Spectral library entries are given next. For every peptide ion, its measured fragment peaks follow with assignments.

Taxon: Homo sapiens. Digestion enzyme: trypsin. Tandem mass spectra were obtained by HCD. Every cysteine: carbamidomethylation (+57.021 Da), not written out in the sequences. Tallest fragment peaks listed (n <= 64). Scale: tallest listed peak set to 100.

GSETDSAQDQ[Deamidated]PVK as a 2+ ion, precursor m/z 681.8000
97.4155 11
99.0557 14
101.0713 5 imm. Q
102.0556 52 imm. E
110.0720 14
117.0663 19 a2+
127.0504 47 b2-H2O+
129.1025 29 y1-H2O+
130.0497 6
130.0865 23 y1-NH3+
136.0758 13
145.0608 31 b2+
147.1127 53 y1+
167.0554 7
175.1193 7
185.0917 5
195.0759 7
197.1284 5 internal PV
199.0720 7 internal SE-H2O
213.0868 14 internal ET-H2O
216.0968 6 internal QD-CO
217.0819 18 internal SE
225.0445 11
228.0977 7
230.1142 5
231.0975 6 internal ET
239.0953 14
244.0931 75 internal QD
256.0924 48 b3-H2O+
274.1019 5 b3+
292.1660 5
310.1424 7
310.1760 100
310.2090 6
328.1124 7
343.2340 66 y3+
355.1234 5
357.1404 6 b4-H2O+
373.1359 82 internal QDQ[Deamidated]
397.1365 6
415.1429 5
421.2098 31
439.2196 29
454.2664 17 y4-H2O+
472.2781 17 y4+
536.1970 17
580.2710 5
587.3040 24 y5+
609.8423 23
646.2916 6
663.7920 7
664.2921 33
665.2776 63
671.8447 5
672.3231 5
698.3378 7 y6-NH3+
715.3600 21 y6+
775.3282 6
786.3979 31 y7+
873.4330 53 y8+
988.4608 48 y9+
1021.4468 8
1071.4930 5 y10-H2O+
1089.5032 49 y10+
Confidence: 90%

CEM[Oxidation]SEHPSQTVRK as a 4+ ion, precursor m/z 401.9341
110.0718 66 imm. H
112.0876 8 imm. R-NH3
116.0172 8
120.5770 6
129.1026 25 y1-H2O+
130.0504 8
130.0866 15 y1-NH3+
133.0433 20 a1+
143.1181 100
144.0119 7
147.1129 19 y1+
155.0818 3
157.0973 9
167.0818 8
171.0768 7
171.1131 43
173.0923 3
175.1197 8
185.0925 8
189.0878 3
195.0763 9
199.0539 11
199.0720 6
203.1025 6
213.0874 7
227.0486 6
235.1196 3
239.1146 6
240.1471 11 y6+++
241.0818 3
245.0590 5
249.0983 3
251.1505 5
258.1451 8
259.0751 6
262.0858 11 a2+
272.1598 5
273.0540 8
274.1876 6
283.1765 16
290.0806 8 b2+
295.1052 4
303.2135 10 y2+
304.1433 9
336.1294 6 internal SEH-H2O
354.1412 8 internal SEH
355.1965 6
358.2086 7
373.2016 3
374.2397 3
375.2341 3
384.2231 5
422.2088 6
429.2830 46
433.1882 6
503.3346 18 y4+
530.3293 13
578.3315 6
602.3005 3
613.3677 6
631.3786 98
687.3806 5
718.4214 18 y6+
815.4719 17 y7+
Confidence: 99%

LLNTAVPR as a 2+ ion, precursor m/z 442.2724
100.0400 3
101.0717 2
102.0555 2
110.0719 2
115.0509 2
120.0812 14
129.1025 17
130.0865 6
136.0759 11
143.1178 2
147.1130 4
155.0819 2 internal TA-H2O
171.0760 2
173.0925 2 internal TA
175.1195 9 y1+
187.1442 3
188.1032 4 internal NT-CO
197.1286 5 internal VP
198.0873 2 internal NT-H2O
199.1807 85 a2+
200.1394 2 internal LN-CO
215.1393 3
216.0981 9 internal NT
227.1756 27 b2+
228.1345 5 internal LN
255.1453 13 y2-NH3+
272.1717 19 y2+
287.1352 4 internal NTA
297.6713 3
303.2126 2
320.1827 11 y6-H2O++
320.6784 7 y6-NH3++
322.6898 2
341.2185 4 b3+
371.2408 13 y3+
376.7256 4 y7-H2O++
377.2203 2 y7-NH3++
386.2029 2 internal NTAV
402.2846 2
405.2381 2
461.8138 2
498.2533 2
505.2443 4
514.3079 2
516.7676 3
517.1022 3
523.6063 2
523.7728 2
523.9393 2
526.2687 3
526.4393 4
526.6053 3
530.9412 3
531.1069 2
543.3256 27 y5+
553.3091 2
553.7717 3
622.3169 2
639.3587 12 y6-H2O+
640.3445 16 y6-NH3+
657.3683 100 y6+
753.4301 4 y7-NH3+
770.4537 12 y7+
809.4679 6
Confidence: 99%

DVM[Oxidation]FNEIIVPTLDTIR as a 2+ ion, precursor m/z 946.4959
120.0476 6
120.0805 7 imm. F
166.0863 2
175.1196 20 y1+
187.1082 11 a2+
212.1035 2
215.1028 18 b2+
231.1148 2
232.1400 5
244.0936 6 internal NE
247.1114 6 internal VM[Oxidation]
262.1191 4 internal FN
267.1159 10 internal M[Oxidation]F-CO
268.1647 2
275.1057 12
288.2029 2 y2+
295.1118 13 internal M[Oxidation]F
298.1405 9 b3-CH4SO+
326.1118 2
344.1278 5 b3-H2O+
357.1763 7 internal NEI
362.1379 51 b3+
362.1828 2
364.1348 2
389.2504 36 y3+
391.1639 9 internal FNE
409.1533 11 internal M[Oxidation]FN
422.1743 2
427.2208 7 internal PTLD
459.2256 2
474.2025 2
504.2706 7
509.2095 5 b4+
510.2586 4
528.2681 4 internal PTLDT
538.1948 9 internal M[Oxidation]FNE
578.2315 3
606.2496 2
636.2764 11
637.2717 5
641.3555 2 internal PTLDTI
651.2742 2
671.2670 2
688.2944 7 b6-CH4SO+
734.2925 2
735.2689 5 b6-NH3+
752.2907 16 b6+
771.4349 2
797.4508 4 y7-H2O+
798.4348 10 y7-NH3+
815.4625 100 y7+
848.3455 2 b7-NH3+
865.3736 2 b7+
897.5027 2 y8-NH3+
914.5312 47 y8+
1027.6160 69 y9+
1140.7002 31 y10+
1251.7299 2 y11-H2O+
1269.7330 12 y11+
1366.7622 2 y12-NH3+
1383.7936 15 y12+
1385.7754 2
1530.8634 8 y13+
1531.8394 6
Confidence: 99%

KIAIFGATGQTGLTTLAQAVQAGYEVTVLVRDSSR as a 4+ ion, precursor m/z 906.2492
113.4380 3
129.1022 8
232.8675 3
233.5644 3
349.0197 3
349.1829 7 y3+
398.3055 3
426.3076 9 b4+
573.3215 8 b12++
620.8566 5 b13-H2O++
629.8605 7 b13++
654.0140 4
665.3751 4
671.3718 8 b14-H2O++
678.2415 4
680.3741 7 b14++
680.8862 3
699.8954 5
701.4316 8 b7+
712.8938 12
721.8981 19 b15-H2O++
730.8987 6 b15++
740.8907 24 y13++
769.4542 3
771.9736 3
776.4089 31 y14++
778.4529 4 b16-H2O++
802.4799 5 b8+
822.9755 4 b17++
831.9052 5
832.4240 4
840.4361 47 y15++
886.9442 3
889.9687 76 y16++
913.9902 3 b19-NH3++
916.9961 3
922.5222 7 b19++
925.4903 59 y17++
972.0380 3 b20++
981.0038 13 y18-NH3++
987.5662 4 b10+
989.5173 62 y18++
1007.5551 4
1016.5341 5 y19-NH3++
1017.0112 5
1017.4999 4
1025.0358 100 y19++
1081.5730 29 y20++
1088.6285 5
1123.5680 3
1132.1006 28 y21++
1145.6260 15 b12+
1182.6229 24 y22++
1239.1332 4
1239.6759 4
1258.7183 11 b13+
1259.7030 7
1267.6421 5
1268.1879 10
1359.7634 5 b14+
1382.5074 3
1442.7928 8 b15-H2O+
1460.8247 5 b15+
1732.7549 3
Confidence: 99%